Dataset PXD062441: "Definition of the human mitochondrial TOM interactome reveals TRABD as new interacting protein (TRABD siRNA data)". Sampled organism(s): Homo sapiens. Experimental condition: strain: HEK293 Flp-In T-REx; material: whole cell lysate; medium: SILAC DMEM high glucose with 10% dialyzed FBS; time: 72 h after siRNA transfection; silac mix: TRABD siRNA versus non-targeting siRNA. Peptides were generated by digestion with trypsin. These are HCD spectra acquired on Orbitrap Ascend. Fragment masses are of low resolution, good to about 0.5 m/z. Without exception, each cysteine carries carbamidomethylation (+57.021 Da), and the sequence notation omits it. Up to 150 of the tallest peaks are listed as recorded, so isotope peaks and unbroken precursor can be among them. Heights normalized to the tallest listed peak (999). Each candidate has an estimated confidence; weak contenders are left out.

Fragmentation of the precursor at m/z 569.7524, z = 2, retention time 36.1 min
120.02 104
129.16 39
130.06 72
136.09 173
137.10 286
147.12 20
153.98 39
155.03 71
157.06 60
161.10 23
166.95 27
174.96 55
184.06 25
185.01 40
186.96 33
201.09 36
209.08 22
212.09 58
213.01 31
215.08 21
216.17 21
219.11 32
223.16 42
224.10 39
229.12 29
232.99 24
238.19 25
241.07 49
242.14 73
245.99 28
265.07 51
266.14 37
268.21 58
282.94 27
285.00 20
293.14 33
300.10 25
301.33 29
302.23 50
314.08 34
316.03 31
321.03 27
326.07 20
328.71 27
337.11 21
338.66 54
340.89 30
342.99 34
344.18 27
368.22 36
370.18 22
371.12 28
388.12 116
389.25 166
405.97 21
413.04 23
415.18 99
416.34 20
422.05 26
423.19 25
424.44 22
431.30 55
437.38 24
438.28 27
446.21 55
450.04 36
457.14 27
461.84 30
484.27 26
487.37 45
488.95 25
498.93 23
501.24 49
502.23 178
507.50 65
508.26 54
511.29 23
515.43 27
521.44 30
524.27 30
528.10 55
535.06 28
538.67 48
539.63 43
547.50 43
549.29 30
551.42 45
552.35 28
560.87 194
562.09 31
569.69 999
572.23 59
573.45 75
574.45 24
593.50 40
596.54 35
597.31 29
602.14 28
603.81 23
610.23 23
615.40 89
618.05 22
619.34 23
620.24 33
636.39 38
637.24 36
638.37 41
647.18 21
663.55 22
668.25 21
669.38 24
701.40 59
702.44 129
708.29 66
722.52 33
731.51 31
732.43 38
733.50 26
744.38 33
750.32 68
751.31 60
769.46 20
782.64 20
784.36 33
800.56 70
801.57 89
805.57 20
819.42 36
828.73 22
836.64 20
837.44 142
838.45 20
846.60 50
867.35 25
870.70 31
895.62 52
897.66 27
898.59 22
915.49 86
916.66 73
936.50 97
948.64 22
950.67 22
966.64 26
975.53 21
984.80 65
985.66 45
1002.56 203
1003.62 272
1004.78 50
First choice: TTVEDFCMK(+8.01) - 0.80
Peak identities: 137.10: y1-H2O; 560.87: prec-H2O++; 837.44: y6; 120.02: F immonium; 936.50: y7; 155.03: y1; 708.29: y5; 268.21: y2-H2O; 431.30: b4; 446.21: y3; 302.23: b3; 838.45: y6 iso1